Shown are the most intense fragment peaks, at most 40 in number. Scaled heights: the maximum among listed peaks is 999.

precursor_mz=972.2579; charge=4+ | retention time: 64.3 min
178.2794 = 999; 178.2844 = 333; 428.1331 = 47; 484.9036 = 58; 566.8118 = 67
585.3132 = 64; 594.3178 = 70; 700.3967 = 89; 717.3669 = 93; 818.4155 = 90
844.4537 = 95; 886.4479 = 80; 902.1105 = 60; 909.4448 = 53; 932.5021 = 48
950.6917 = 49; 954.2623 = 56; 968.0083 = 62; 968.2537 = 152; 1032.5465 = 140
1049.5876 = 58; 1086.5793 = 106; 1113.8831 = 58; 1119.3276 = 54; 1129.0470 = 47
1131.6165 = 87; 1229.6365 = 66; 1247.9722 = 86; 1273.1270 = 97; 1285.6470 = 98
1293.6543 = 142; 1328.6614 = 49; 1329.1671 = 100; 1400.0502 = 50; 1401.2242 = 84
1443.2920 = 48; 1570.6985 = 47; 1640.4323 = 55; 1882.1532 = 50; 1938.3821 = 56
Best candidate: RTEIVTSGLETIEDEDLIERENIVVTLTHNGYVK
Estimated confidence: 90%
Formula: C168H277N45O60; Theoretical neutral mass: 3885.0007 Da; Intensity explained: 34%; Backbone bonds with an ion: 11 of 33; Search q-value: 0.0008; From protein: DNA gyrase subunit A (gyrA, P05653); Residues: 484-517; Residues whose order the peaks leave open: R1-T6, S7-G8, L9-E10, E13-D16, L17-I23, T26-L27, H29-K34
Peak annotations: b11-H2O++ at 585.31; b11++ at 594.32; b6 at 700.40; y6 at 717.37; y7 at 818.42; b8 at 844.45; parent-NH3++++ at 968.01; parent-NH3++++ isotope at 968.25; y9 at 1032.55; y18++ at 1049.59; b10 at 1086.58; y10 at 1131.62; y22++ at 1293.65; b23++ at 1328.66; b23++ isotope at 1329.17

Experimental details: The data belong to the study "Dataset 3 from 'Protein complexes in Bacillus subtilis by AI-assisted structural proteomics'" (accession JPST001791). This one is from Bacillus subtilis subsp. subtilis str. 168. Proteins were subjected to digestion with trypsin. Mass spectrometer: Orbitrap Fusion Lumos.